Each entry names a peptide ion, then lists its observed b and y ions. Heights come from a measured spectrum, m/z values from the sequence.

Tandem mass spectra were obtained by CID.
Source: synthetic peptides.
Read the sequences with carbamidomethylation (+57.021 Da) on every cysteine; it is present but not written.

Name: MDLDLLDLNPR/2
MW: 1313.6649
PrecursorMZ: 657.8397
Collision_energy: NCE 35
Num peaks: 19
247.075 7 b2+
272.172 39 y2+
360.159 9 b3+
386.215 59 y3+
475.186 24 b4+
499.299 31 y4+
534.806 13 y9++
588.270 45 b5+
592.320 2 y10++
614.326 100 y5+
701.354 46 b6+
727.410 90 y6+
816.381 24 b7+
840.494 30 y7+
929.465 40 b8+
955.521 27 y8+
1043.508 33 b9+
1068.605 10 y9+
1183.632 3 y10+

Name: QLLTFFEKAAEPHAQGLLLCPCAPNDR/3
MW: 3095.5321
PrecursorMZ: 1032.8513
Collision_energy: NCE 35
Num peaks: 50
355.234 2 b3+
415.185 2 y7++
456.282 1 b4+
501.242 10 y4+
572.279 3 y5+
603.350 2 b5+
688.366 1 b12++
693.337 1 y12++
732.309 5 y6+
750.419 3 b6+
756.896 3 b13++
792.414 4 b14++
792.885 5 y14++
829.362 55 y7+
856.444 5 b15++
861.414 8 y15++
879.461 3 b7+
884.954 3 b16++
909.941 100 y16++
941.497 16 b17++
974.462 6 y17++
989.393 64 y8+
998.039 14 b18++
1007.556 6 b8+
1009.980 11 y18++
1045.499 15 y19++
1054.581 10 b19++
1078.593 4 b9+
1102.477 34 y9+
1109.546 16 y20++
1134.596 23 b20++
1149.630 6 b10+
1174.068 11 y21++
1183.122 2 b21++
1215.561 25 y10+
1247.602 19 y22++
1263.138 3 b22++
1278.673 30 b11+
1298.656 7 b23++
1321.136 6 y23++
1328.645 6 y11+
1371.660 19 y24++
1375.726 1 b12+
1385.666 16 y12+
1428.202 14 y25++
1461.718 7 b26++
1512.785 2 b13+
1513.725 7 y13+
1584.762 7 y14+
1818.874 3 y16+

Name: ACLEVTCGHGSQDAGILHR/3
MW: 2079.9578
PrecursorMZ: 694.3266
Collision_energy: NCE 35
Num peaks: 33
232.075 7 b2+
312.178 2 y2+
333.706 2 y6++
345.159 4 b3+
425.262 6 y3+
474.202 6 b4+
498.765 1 y9++
527.275 3 y10++
538.346 2 y4+
543.229 2 b10++
573.270 5 b5+
586.745 2 b11++
595.367 12 y5+
624.316 7 y12++
650.774 2 b12++
666.405 10 y6+
674.318 2 b6+
704.331 3 y13++
708.288 2 b13++
743.806 4 b14++
754.855 47 y14++
772.317 2 b15++
781.432 3 y7+
804.389 40 y15++
834.348 1 b7+
868.910 65 y16++
885.401 1 b17++
909.490 2 y8+
925.452 100 y17++
953.930 4 b18++
996.522 1 y9+
1028.429 2 b9+
1053.544 2 y10+

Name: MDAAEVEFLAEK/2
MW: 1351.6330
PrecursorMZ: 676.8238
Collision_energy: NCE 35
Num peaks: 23
247.075 17 b2+
276.155 7 y2+
318.112 28 b3+
347.193 30 y3+
368.697 2 y6++
389.149 18 b4+
460.277 17 y4+
518.192 35 b5+
553.790 7 y10++
607.345 41 y5+
611.304 4 y11++
617.260 34 b6+
736.388 81 y6+
746.303 20 b7+
835.456 100 y7+
893.371 10 b8+
964.499 88 y8+
1006.455 32 b9+
1035.536 38 y9+
1077.492 13 b10+
1106.573 44 y10+
1206.535 13 b11+
1221.600 13 y11+

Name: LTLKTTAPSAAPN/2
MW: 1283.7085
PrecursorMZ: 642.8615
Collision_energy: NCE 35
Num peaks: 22
230.114 34 y2+
301.151 5 y3+
456.318 3 b4+
457.271 1 b9++
492.790 3 b10++
528.308 3 b11++
535.796 4 y11++
556.273 49 y6+
557.366 11 b5+
576.835 5 b12++
586.320 4 y12++
627.310 10 y7+
658.413 7 b6+
728.357 3 y8+
729.451 45 b7+
826.503 1 b8+
829.405 4 y9+
913.535 2 b9+
957.500 2 y10+
984.572 14 b10+
1055.609 100 b11+
1070.584 2 y11+

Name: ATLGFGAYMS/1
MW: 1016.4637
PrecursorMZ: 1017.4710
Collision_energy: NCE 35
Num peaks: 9
490.266 4 b5+
528.212 4 y5+
547.287 4 b6+
618.325 22 b7+
675.281 20 y6+
732.302 28 y7+
781.388 63 b8+
845.386 30 y8+
912.428 100 b9+

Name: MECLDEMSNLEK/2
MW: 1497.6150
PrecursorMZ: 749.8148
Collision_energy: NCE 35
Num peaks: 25
261.090 13 b2+
276.155 18 y2+
361.181 1 y6++
389.239 38 y3+
421.121 50 b3+
425.702 1 y7++
503.282 34 y4+
534.205 20 b4+
539.758 3 y9++
590.314 86 y5+
619.773 84 y10++
649.232 38 b5+
684.294 17 y11++
721.355 63 y6+
778.275 25 b6+
850.398 51 y7+
909.315 36 b7+
965.424 100 y8+
996.347 16 b8+
1078.509 46 y9+
1110.390 16 b9+
1223.474 33 b10+
1238.539 66 y10+
1352.517 29 b11+
1367.582 5 y11+

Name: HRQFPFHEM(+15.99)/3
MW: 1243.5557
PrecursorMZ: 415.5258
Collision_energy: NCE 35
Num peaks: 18
166.053 37 y1+
211.617 13 b3++
285.151 50 b4++
294.167 13 b2+
295.096 13 y2+
333.677 10 b5++
338.642 30 y5++
407.211 40 b6++
422.226 7 b3+
432.155 7 y3+
476.205 100 y7++
540.262 70 b8++
554.256 10 y8++
569.294 23 b4+
579.223 10 y4+
666.347 10 b5+
676.276 37 y5+
813.415 17 b6+

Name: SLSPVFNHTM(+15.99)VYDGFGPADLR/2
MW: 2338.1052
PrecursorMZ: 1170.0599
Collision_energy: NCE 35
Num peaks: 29
571.320 4 y5+
628.341 14 y6+
631.345 2 b6+
729.340 2 y13++
745.388 2 b7+
775.410 6 y7+
797.870 6 y14++
832.431 100 y8+
854.891 6 y15++
882.447 12 b8+
928.425 10 y16++
947.458 18 y9+
983.495 12 b9+
1026.486 38 y18++
1070.002 12 y19++
1083.004 2 b20++
1110.521 24 y10+
1126.544 10 y20++
1130.530 16 b10+
1209.590 8 y11+
1229.598 10 b11+
1356.625 8 y12+
1392.662 6 b12+
1457.673 14 y13+
1507.689 52 b13+
1594.732 12 y14+
1708.775 12 y15+
1711.778 8 b15+
1855.843 4 y16+

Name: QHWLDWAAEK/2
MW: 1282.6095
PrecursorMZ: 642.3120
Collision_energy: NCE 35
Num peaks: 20
266.125 10 b2+
276.155 7 y2+
347.193 9 y3+
418.230 19 y4+
452.204 9 b3+
504.738 4 b8++
509.753 5 y8++
565.288 5 b4+
569.259 16 b9++
578.283 21 y9++
604.309 83 y5+
680.315 14 b5+
719.336 50 y6+
832.420 38 y7+
866.394 4 b6+
937.432 2 b7+
1008.469 3 b8+
1018.499 100 y8+
1137.511 12 b9+
1155.558 2 y9+

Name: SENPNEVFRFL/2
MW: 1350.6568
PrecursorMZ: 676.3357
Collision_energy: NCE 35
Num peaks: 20
217.082 8 b2+
279.170 13 y2+
331.125 6 b3+
341.208 3 y5++
435.271 34 y3+
511.277 24 y8++
537.254 14 b9++
542.221 1 b5+
568.298 100 y9++
582.340 48 y4+
610.788 56 b10++
632.820 2 y10++
681.408 14 y5+
770.332 18 b7+
810.451 6 y6+
917.400 13 b8+
924.494 3 y7+
1021.547 60 y8+
1073.501 22 b9+
1135.589 16 y9+

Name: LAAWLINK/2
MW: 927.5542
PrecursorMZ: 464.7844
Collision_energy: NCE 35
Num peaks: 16
147.113 2 y1+
185.128 38 b2+
244.166 3 y4++
256.166 10 b3+
261.156 9 y2+
372.724 11 y6++
374.240 15 y3+
408.242 2 y7++
442.245 15 b4+
487.324 21 y4+
555.329 11 b5+
668.413 11 b6+
673.403 28 y5+
744.440 100 y6+
782.456 3 b7+
815.477 13 y7+

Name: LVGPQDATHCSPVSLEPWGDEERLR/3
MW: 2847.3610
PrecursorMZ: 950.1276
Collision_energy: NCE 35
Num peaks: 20
351.698 13 y5++
444.304 7 y3+
579.289 53 y9++
643.810 7 y10++
702.389 13 y5+
743.868 20 y12++
841.928 27 y14++
874.438 33 y7+
885.444 40 y15++
919.463 20 b9+
965.460 40 y16++
1033.989 73 y17++
1084.513 67 y18++
1120.032 73 y19++
1157.570 13 y9+
1177.545 53 y20++
1241.574 7 y21++
1290.101 20 y22++
1318.612 100 y23++
1691.806 13 b16+

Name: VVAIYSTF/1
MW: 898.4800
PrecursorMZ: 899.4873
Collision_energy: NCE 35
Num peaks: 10
267.134 4 y2+
270.181 5 b3+
354.166 4 y3+
383.265 22 b4+
517.229 42 y4+
546.329 100 b5+
630.313 38 y5+
633.361 40 b6+
701.350 25 y6+
734.408 84 b7+